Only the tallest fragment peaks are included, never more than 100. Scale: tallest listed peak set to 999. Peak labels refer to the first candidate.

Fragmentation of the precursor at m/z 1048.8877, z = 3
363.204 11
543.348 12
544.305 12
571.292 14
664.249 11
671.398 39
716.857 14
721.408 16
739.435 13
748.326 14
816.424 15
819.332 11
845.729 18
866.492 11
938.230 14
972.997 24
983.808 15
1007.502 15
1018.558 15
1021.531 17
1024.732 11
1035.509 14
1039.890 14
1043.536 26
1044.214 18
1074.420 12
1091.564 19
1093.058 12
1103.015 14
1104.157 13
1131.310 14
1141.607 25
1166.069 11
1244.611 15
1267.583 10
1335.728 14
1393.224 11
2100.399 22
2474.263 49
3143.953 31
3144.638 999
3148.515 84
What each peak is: 816.424 y15++, 2474.263 y24, 671.398 b6, 972.997 b19++, 1393.224 y27-NH3++, 3144.638 p
Matches:
1. KVDLSKPLVATC[+57.0215]GSGVTAC[+57.0215]HVVLGAFLC[+57.0215]GK, 0.60
2. another sequence or form, 0.40

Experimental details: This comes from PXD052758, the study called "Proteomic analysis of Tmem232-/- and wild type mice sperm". Source organism: Mus musculus. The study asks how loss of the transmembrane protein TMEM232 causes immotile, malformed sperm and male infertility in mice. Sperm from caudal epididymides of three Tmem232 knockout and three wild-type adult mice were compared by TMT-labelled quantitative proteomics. The proteins were cleaved with trypsin. The instrument in this experiment was timsTOF Pro. Processing: isotope clusters collapsed and converted to charge 1; other peaks left as measured.